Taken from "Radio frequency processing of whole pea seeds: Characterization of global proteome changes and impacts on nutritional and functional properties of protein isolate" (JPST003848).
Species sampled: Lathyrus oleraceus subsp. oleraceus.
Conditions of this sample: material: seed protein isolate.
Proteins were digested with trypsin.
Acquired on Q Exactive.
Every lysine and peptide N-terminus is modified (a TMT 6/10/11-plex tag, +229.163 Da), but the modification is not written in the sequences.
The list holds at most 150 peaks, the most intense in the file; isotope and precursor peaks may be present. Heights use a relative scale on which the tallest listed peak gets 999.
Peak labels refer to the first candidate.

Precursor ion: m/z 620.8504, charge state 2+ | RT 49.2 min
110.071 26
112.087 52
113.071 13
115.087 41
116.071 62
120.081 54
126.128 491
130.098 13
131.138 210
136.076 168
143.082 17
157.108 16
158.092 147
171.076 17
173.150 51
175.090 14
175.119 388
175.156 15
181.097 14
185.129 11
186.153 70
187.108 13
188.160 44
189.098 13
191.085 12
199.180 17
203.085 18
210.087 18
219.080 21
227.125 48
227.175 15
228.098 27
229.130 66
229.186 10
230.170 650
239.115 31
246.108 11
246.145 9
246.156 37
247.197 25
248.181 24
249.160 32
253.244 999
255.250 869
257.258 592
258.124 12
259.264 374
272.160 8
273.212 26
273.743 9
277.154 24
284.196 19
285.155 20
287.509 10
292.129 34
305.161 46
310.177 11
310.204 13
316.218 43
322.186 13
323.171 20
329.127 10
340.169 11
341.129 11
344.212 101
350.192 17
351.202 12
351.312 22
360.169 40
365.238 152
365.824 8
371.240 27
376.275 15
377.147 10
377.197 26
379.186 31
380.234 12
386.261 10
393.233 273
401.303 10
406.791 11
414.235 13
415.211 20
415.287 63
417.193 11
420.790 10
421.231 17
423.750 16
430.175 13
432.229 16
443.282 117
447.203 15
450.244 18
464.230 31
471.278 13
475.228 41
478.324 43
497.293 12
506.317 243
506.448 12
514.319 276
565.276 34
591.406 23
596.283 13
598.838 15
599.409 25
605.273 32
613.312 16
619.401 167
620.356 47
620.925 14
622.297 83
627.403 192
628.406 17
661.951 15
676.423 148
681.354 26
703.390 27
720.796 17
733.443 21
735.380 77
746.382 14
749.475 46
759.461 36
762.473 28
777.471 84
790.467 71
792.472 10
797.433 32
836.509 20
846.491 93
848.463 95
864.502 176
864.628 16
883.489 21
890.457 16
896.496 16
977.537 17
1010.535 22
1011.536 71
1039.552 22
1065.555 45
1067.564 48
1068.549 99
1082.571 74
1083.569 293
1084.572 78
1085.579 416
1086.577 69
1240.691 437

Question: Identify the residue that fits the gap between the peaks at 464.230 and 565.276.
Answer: The two peaks differ by 101.046; this matches threonine (T), residue mass 101.048.

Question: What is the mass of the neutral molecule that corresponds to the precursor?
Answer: It is 1239.686 Da, since (m/z − 1.00728) × 2 gives that value.

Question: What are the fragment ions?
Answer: R-NH3 immonium (112.087), reporter ion (126.128), reporter ion (131.138), Y immonium (136.076), y1-H2O (157.108), y1-NH3 (158.092), y1 (175.119), internal-GTS-H2O (228.098), y2-NH3 (229.130), whole tag (230.170), internal-GTS (246.108), y2 (246.156), internal-LGT (272.160), internal-LLG (284.196), y3-NH3 (360.169), a1 (365.238), internal-GTSM (377.147), y3 (377.197), b1 (393.233), y4-NH3 (447.203), y4 (464.230), a2 (478.324), b2 (506.317), y5 (565.276), a3 (591.406), y6-NH3 (605.273), b4 (676.423), y7 (735.380), a5 (749.475), b5-H2O (759.461), b5 (777.471), a6 (836.509), b6-H2O (846.491), y8 (848.463), b6 (864.502), b7-H2O (977.537), precursor (1240.691)

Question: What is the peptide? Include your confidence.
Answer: YLLGTSMAR
How sure: firm

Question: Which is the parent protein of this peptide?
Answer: argininosuccinate synthase (KIW84_042023, A0A9D4XBQ5, Pisum sativum), residues 165 to 173 (not unique: other genes encoding it, 2).

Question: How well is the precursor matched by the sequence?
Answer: Theoretical m/z 620.8497; mass error +1.1 ppm.